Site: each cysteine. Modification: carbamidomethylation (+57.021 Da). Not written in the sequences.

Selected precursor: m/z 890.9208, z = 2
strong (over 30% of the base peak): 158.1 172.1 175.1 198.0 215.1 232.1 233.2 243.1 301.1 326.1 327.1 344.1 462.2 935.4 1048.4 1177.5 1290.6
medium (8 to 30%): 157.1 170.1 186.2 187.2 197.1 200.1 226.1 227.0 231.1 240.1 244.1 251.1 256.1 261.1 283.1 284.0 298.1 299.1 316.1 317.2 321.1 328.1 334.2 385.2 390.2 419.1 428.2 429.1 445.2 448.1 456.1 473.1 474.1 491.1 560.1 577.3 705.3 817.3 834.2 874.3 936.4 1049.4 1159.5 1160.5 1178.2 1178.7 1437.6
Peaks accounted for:
- 157.1: y1-18
- 158.1: b1
- 175.1: y1
- 187.2: a2
- 197.1: b2-18
- 198.0: b2-17
- 215.1: b2
- 232.1: y2
- 316.1: a3
- 326.1: b3-18
- 327.1: b3-17
- 344.1: b3
- 445.2: y4-17
- 462.2: y4
- 473.1: b4-18
- 474.1: b4-17
- 491.1: b4
- 560.1: y5-17
- 577.3: y5
- 705.3: y6
- 834.2: y7
- 935.4: y8
- 936.4: y8+i
- 1048.4: y9
- 1049.4: y9+i
- 1159.5: y10-18
- 1177.5: y10
- 1290.6: y11
- 1437.6: y12
Leading candidate: [+43.0058]-NGEFIEITEKDTEGR
P(correct): 80%

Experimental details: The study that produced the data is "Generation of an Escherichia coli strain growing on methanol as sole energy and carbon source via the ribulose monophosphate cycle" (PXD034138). Material from Escherichia coli was analysed. Conditions of this sample: material: cells. Protease: trypsin. Instrument used: Orbitrap Fusion Lumos. Low-resolution MS/MS; allow 0.5 m/z on fragment masses.